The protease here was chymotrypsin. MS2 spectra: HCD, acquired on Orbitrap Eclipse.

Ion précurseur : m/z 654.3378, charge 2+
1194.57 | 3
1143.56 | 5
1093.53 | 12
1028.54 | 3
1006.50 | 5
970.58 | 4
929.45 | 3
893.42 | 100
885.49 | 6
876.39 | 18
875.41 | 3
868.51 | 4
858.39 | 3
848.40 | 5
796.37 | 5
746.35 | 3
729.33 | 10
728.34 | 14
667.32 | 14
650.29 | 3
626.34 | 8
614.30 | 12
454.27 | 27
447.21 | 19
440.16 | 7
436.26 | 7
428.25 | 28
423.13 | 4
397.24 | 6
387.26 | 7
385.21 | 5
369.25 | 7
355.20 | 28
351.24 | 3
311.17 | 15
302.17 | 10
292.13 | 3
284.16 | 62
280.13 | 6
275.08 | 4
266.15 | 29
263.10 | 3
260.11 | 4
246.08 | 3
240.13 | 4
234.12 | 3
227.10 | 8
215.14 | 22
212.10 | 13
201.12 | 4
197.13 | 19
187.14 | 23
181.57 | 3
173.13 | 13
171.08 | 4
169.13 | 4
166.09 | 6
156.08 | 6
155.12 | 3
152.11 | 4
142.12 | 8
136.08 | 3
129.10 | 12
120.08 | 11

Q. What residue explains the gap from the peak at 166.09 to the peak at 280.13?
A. Taking the difference yields 114.04, in agreement with asparagine (N), residue mass 114.04.

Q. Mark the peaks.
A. {"F immonium": 120.08, "y1": 166.09, "internal SL-CO": 173.13, "a2": 187.14, "b2-H2O": 197.13, "internal SL": 201.12, "b2": 215.14, "internal PE": 227.10, "internal VC(cam)": 260.11, "y2-NH3": 263.10, "internal C(cam)N": 275.08, "y2": 280.13, "b3-H2O": 284.16, "b3": 302.17, "internal PEK": 355.20, "b4-H2O": 397.24, "y3-NH3": 423.13, "y3": 440.16, "y7++": 447.21, "internal PEKV": 454.27, "internal PEKVC(cam)": 614.30, "y5-NH3": 650.29, "y5": 667.32, "internal PEKVC(cam)N": 728.34, "y6": 796.37, "b8": 868.51, "y7-H2O": 875.41, "y7-NH3": 876.39, "y7": 893.42, "y8": 1006.50, "b9": 1028.54, "y9": 1093.53, "y10": 1194.57}

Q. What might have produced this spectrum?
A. LTSLPEKVC(cam)NF
Assignment confidence: 0.99

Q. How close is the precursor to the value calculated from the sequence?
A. The calculated value is m/z 654.3368, and the resulting error is +1.5 ppm.

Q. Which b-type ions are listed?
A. b2, b3, b8 and b9.